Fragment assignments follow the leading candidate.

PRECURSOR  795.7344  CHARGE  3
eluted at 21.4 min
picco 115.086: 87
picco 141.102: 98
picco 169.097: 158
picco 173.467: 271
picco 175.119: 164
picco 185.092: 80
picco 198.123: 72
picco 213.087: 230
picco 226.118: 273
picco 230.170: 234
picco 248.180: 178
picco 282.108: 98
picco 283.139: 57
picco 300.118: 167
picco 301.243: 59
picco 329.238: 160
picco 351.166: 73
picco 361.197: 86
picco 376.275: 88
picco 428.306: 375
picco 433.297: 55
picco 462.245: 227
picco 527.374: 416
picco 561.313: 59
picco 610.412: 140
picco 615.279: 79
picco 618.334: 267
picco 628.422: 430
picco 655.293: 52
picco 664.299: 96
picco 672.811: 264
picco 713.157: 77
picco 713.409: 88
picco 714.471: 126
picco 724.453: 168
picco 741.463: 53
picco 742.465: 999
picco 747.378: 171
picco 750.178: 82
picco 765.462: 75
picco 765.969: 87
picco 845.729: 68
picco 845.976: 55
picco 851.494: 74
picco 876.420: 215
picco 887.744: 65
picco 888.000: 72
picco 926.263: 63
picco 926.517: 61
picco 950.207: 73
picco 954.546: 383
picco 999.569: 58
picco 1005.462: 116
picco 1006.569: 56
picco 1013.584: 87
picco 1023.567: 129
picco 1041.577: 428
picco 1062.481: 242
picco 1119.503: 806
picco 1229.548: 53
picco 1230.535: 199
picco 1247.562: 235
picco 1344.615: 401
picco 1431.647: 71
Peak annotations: y1 +R = 175.119; y2 +W = 361.197; y3 +T = 462.245; y4 +V = 561.313; y5 +G = 618.334; y6 +E = 747.378; y7 +E = 876.420; y8 +E = 1005.462; y9 +G = 1062.481; y10 +G = 1119.503; y11 +Q = 1247.562; y12 +P = 1344.615; y12^2+ = 672.811; y13 +S = 1431.647; b1 +(tmt)-V = 329.238; b2 +V = 428.306; b3 +V = 527.374; b4 +T = 628.422; b5 +N = 742.465; b7 +PD = 954.546; b8 +S = 1041.577; y11-18 = 1229.548; y11-17 = 1230.535; y11-18^2+ = 615.279; y12-17^2+ = 664.299; b4-18 = 610.412; b5-18 = 724.453; b8-18 = 1023.567; a1 = 301.243; a5 = 714.471; a8 = 1013.584; int(SP) = 185.092; int(PQ-28) = 198.123; int(PD) = 213.087; int(PQ) = 226.118; int(PDS-18) = 282.108; int(PQG) = 283.139; int(PDS) = 300.118; tag ion = 230.170
Best candidate: (tmt)-VVVTNPDSPQGGEEEGVTWR
Posterior probability: 99%
Modifications: a TMT 6/10/11-plex tag on the N-terminus | Formula: C100[13C]4H162N27[15N]O36 | Theoretical neutral mass: 2384.1811 Da | Precursor error: +0.1 ppm | Share of listed intensity explained: 80% | Bond coverage: 18 of 19 | Protein match: Inositol or phosphatidylinositol phosphatase-like protein (CTHT_0007930, G0RZX1) | Neutral mass: 2384.181 Da | Order taken from the database: P6-D7

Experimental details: Sampled organism(s): Thermochaetoides thermophila. Conditions of this sample: strain: CGMCC 3.17990; material: mycelium; medium: CCM medium; time: 3 days growth; temperature: 30, 50 and 55 °C mixed in one TMT set; fraction: 4. Proteins were proteolysed with trypsin. MS instrument: Q Exactive Plus | fragmentation: HCD.